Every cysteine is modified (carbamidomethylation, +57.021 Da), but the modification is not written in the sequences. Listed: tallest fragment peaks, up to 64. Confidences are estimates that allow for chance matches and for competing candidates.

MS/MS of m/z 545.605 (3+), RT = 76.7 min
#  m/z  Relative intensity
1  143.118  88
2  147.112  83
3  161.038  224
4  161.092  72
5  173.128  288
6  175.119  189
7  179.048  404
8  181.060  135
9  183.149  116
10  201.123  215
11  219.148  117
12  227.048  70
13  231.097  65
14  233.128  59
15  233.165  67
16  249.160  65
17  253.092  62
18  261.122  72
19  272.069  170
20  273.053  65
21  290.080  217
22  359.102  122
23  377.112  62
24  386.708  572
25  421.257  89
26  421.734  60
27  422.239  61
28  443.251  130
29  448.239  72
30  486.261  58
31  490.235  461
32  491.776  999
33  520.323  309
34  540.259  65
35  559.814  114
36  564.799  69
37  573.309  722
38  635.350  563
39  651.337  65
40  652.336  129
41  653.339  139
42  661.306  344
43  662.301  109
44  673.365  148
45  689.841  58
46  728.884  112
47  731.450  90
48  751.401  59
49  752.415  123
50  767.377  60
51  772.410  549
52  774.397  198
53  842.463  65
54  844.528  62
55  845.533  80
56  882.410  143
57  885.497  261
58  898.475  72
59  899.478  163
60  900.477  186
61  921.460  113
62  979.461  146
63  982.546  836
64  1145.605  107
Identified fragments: 175.119 y1 +R | 421.257 y3 +FV | 520.323 y4 +V | 635.350 y5 +D | 772.410 y6 +H | 386.708 y6^2 | 885.497 y7 +L | 443.251 y7^2 | 982.546 y8 +P | 491.776 y8^2 | 1145.605 y9 +Y | 573.309 y9^2 | 673.365 y11^2 +SI | 290.080 b2 +CQ(deam) | 377.112 b3 +S | 564.799 y9-NH3^2 | 728.884 y12-H2O^2 | 272.069 b2-H2O | 273.053 b2-NH3 | 359.102 b3-H2O | 173.128 int. SI-CO | 201.123 int. SI | 233.128 int. YP-CO | 253.092 int. HD | 261.122 int. YP
Proposed sequence: CQ(deam)SIYPLHDVFVR
Confidence in the match: 0.99
Could also be: n/a
Modified residues: deamidation on Q2
Theoretical neutral mass: 1633.7923 Da
Cleavages seen: 10 of 12
Protein: Small ribosomal subunit protein eS1 (RPS3A, P61247)
Residues: 201-213
Taxon: Homo sapiens

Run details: The origin of the sample is Homo sapiens. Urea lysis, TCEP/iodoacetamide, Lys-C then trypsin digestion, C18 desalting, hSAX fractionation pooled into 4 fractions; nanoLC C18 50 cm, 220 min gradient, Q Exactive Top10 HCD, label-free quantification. Fragmentation technique: HCD.